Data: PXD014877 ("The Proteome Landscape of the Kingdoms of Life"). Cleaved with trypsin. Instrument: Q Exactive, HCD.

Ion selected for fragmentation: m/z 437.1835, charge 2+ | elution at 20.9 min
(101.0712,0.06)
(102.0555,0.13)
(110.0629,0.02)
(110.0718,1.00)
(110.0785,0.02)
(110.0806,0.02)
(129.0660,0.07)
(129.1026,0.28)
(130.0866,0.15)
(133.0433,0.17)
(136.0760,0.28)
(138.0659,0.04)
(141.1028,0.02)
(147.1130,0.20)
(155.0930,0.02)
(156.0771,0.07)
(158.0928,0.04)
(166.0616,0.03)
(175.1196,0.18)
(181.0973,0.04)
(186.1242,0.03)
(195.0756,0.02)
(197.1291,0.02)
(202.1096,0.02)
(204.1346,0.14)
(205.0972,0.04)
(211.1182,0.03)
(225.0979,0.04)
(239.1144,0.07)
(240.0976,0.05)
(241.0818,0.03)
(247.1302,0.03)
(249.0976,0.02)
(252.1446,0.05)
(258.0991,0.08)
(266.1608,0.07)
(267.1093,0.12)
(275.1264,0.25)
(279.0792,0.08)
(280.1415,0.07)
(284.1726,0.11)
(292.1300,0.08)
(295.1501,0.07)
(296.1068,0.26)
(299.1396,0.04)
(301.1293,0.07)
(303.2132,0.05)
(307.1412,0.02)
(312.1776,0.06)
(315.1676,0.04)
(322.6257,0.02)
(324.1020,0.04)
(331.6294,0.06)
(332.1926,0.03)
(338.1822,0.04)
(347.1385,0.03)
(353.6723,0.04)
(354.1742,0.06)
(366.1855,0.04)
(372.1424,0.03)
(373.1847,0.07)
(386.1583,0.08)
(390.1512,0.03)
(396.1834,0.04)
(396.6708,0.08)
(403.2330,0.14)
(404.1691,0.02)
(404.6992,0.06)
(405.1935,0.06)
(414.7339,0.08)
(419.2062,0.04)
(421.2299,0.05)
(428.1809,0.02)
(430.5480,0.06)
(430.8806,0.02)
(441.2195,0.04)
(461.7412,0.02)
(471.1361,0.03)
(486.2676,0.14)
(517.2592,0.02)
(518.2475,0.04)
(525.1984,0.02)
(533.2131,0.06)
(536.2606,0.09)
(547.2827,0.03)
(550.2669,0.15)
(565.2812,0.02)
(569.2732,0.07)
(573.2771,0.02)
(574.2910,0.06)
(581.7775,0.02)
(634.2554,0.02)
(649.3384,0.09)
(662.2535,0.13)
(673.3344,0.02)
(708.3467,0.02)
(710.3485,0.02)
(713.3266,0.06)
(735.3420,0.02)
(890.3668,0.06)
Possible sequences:
1) C[+57.0215]YM[+15.9949]AQGK	99%
Elemental formula: C35H56N10O12S2 | Calculated monoisotopic mass: 872.3521 Da | Mass error: +0.4 ppm | Share of listed intensity explained: 31% | Bonds covered: 6 of 6 | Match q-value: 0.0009 | Source protein: Coatomer subunit epsilon (COPE, Q5ZIK9) | Position in protein: 225-231 | Measured neutral mass: 872.352 Da | Residues whose order the peaks leave open: none
Peak assignments: 101.0712 = immonium Q | 129.1026 = y1-H2O | 130.0866 = y1-NH3 | 133.0433 = a1 | 136.0760 = immonium Y | 147.1130 = y1 | 186.1242 = y2-H2O | 204.1346 = y2 | 296.1068 = a2 | 315.1676 = y3-NH3 | 324.1020 = b2 | 332.1926 = y3 | 347.1385 = int. M[+15.9949]AQ | 403.2330 = y4 | 428.1809 = precursor-H2O++ | 471.1361 = b3 | 486.2676 = y5-CH4SO | 550.2669 = y5 | 713.3266 = y6